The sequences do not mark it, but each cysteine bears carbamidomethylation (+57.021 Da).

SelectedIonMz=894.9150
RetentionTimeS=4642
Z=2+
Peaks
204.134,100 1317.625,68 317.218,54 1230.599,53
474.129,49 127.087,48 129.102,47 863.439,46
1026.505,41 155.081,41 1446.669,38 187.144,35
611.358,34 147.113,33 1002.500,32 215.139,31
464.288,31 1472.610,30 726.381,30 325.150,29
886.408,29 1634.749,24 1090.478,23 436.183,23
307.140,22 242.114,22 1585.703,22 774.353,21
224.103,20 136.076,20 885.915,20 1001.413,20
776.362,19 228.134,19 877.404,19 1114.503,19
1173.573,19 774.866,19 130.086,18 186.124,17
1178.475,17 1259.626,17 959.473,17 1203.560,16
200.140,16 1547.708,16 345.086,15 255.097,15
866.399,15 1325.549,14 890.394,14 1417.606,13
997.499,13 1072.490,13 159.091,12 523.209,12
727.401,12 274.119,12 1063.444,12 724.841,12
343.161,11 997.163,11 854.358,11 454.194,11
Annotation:
y1 147.113
y2 204.134
y3 317.218
y4 464.288
y5 611.358
y6 726.381
y7 863.439
y8 1026.505
y9 1173.573
y10 1230.599
y11 1317.625
y12 1446.669
y13 1547.708
y14 1634.749
y15^2 866.399
b2 155.081
b3 242.114
b4 343.161
b10 1063.444
b11 1178.475
b12 1325.549
b13 1472.610
b14 1585.703
y1-H2O 129.102
y1-NH3 130.086
y2-H2O 186.124
b3-H2O 224.103
b4-H2O 325.150
b5-H2O 454.194
a2 127.087
parent-H2O^2 885.915
parent-NH3^2 886.408
Y immonium 136.076
Peptide matches:
1. GPSTESGFYHDFFLGK [very strong, 99%]
Chemical formula: C84H113N19O25; Theoretical neutral mass: 1787.8155 Da; Backbone bonds with an ion: 15 of 15; Source protein: Threonine--tRNA ligase, mitochondrial (Tars2, Q3UQ84); Location: 159-174; Measured neutral mass: 1787.815 Da; Order taken from the database: none

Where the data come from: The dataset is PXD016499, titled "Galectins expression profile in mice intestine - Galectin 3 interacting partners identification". Organism of origin: Mus musculus. The sample: strain: C57BL/6; material: jejunum enterocytes. Proteins were cut into peptides with trypsin. Fragmented using HCD.